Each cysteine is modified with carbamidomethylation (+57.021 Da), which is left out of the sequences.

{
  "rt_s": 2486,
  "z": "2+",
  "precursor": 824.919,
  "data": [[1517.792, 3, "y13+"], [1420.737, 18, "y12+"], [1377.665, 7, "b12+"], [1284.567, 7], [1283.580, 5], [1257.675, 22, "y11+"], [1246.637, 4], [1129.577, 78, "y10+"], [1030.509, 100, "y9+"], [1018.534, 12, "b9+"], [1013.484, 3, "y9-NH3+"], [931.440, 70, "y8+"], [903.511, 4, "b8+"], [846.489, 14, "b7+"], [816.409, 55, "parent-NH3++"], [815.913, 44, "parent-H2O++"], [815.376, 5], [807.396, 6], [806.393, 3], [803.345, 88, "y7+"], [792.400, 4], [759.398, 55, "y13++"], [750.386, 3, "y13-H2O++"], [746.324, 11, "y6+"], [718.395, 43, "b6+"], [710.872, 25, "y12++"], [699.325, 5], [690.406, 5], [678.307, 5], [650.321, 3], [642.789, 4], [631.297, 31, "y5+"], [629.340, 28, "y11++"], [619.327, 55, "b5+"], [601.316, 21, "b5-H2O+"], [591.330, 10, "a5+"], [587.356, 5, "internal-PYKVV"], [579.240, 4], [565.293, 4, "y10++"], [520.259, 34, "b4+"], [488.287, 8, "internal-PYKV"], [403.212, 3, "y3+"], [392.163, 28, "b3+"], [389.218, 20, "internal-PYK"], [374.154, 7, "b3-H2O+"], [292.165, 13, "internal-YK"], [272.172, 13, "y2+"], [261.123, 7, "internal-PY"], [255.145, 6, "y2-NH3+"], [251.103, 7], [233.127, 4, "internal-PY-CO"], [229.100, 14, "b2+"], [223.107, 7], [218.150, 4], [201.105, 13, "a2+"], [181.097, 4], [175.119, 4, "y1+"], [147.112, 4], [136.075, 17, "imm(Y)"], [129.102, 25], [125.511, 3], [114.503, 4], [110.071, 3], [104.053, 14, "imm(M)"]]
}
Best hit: MPYKVVKGDNNMPR
Confidence: 99%
Modifications: none; Formula: C71H117N21O20S2; From protein: Chaperone protein DnaK (dnaK, A0A6N2W131); Position in protein: 87-100; Species: Bacteroides intestinalis

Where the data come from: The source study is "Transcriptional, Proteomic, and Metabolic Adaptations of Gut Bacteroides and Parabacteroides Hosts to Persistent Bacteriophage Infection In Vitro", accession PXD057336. Digestion enzyme: trypsin. Mass spectrometer Orbitrap Exploris 480, fragmentation HCD.